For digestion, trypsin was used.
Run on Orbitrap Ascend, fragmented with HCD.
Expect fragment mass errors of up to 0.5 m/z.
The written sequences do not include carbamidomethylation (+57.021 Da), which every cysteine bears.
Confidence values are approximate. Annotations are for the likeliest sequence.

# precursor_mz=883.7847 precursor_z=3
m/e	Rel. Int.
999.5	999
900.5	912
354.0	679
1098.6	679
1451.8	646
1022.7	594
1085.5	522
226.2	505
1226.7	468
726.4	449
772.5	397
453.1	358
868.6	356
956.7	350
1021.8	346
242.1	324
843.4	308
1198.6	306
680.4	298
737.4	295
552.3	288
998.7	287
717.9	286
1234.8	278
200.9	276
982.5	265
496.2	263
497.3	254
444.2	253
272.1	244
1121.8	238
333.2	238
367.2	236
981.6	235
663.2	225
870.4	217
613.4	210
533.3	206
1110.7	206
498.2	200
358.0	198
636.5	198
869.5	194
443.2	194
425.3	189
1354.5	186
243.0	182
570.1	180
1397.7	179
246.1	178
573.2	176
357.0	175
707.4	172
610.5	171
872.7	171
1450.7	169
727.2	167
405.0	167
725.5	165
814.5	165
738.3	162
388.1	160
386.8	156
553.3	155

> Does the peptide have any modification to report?
Yes, it has a heavy SILAC label on K23.

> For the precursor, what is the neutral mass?
Neutral mass: 2648.332 Da; formula: (m/z − 1.00728) × 3.

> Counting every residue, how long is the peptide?
Length: 23 residues.

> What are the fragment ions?
367.2 b4-18
386.8 b7(2+)
496.2 b5-17
533.3 y4
680.4 y5
726.4 y12(2+)
843.4 y6
900.5 y7
981.6 y8-18
982.5 y8-17
999.5 y8
1085.5 b10
1098.6 y9
1198.6 b11
1226.7 y10
1451.8 y12

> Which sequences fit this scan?
EALAQCVLAEIPQQVVGYFNTYK[Label:13C(6)15N(2)] (high)

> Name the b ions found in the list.
b7, b10 and b11.

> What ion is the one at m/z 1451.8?
The peak at m/z 1451.8 is y12: the last 12 residues (PQQVVGYFNTYK), charge 1+.